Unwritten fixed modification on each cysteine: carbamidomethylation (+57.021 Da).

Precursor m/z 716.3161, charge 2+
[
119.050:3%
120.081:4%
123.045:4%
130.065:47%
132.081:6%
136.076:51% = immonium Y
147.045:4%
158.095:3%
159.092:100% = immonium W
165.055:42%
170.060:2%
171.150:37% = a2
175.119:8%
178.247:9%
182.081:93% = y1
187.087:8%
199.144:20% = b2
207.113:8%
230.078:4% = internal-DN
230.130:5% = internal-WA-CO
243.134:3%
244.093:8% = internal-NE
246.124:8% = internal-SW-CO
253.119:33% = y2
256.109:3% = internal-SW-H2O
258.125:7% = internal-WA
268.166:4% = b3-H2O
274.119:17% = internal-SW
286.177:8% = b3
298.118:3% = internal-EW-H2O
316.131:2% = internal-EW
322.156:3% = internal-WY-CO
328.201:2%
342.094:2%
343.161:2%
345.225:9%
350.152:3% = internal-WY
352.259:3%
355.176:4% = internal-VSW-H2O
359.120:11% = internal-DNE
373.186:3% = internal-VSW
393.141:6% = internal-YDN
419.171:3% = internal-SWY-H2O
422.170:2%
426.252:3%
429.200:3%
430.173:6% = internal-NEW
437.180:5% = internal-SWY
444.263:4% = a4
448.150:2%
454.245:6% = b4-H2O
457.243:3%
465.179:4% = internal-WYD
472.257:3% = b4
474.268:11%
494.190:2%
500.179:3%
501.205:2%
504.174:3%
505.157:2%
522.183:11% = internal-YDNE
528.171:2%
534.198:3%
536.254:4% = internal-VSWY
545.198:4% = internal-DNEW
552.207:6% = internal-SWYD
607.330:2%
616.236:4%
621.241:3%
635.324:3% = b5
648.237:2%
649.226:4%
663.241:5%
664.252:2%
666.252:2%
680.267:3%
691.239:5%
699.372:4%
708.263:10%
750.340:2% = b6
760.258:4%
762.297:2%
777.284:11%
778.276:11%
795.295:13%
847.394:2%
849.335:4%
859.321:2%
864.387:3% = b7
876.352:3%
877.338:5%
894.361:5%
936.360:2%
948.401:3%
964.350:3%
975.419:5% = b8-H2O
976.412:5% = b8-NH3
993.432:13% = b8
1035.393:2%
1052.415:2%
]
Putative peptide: VVSWYDNEWAY
Probability: 0.99
Next best: none found
Modifications: none | Chemical formula: C69H86N14O20 | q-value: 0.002 | Order not fixed by the main ion series: none

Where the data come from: The sample was obtained from Moorella thermoacetica ATCC 39073. Conditions of this sample: strain: ATCC 39073. The proteins underwent trypsin digestion. Tandem mass spectra were obtained on Orbitrap Fusion Lumos by means of HCD fragmentation.